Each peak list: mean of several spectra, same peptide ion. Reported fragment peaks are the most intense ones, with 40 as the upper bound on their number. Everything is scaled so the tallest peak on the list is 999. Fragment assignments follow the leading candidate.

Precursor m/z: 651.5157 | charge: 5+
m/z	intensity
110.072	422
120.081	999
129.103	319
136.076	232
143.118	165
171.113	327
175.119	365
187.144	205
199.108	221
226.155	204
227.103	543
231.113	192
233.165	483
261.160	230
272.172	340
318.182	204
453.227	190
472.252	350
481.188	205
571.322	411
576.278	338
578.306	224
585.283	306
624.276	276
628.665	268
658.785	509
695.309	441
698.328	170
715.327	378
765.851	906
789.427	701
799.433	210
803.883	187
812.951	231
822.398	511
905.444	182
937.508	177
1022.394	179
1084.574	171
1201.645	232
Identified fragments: imm(H) at 110.072 | imm(F) at 120.081 | imm(Y) at 136.076 | y1 at 175.119 | b7++ at 453.227 | b9-H2O++ at 576.278 | y4 at 578.306 | b9++ at 585.283 | b5 at 695.309 | b11++ at 698.328 | b7 at 905.444
First choice: C[Carbamidomethyl]HFHLPIYTPEVLTLC[Carbamidomethyl]PKC[Carbamidomethyl]GHDQFQR (60%); alternatively anything else (40%)

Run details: Species: Escherichia coli. Ions fragmented via HCD.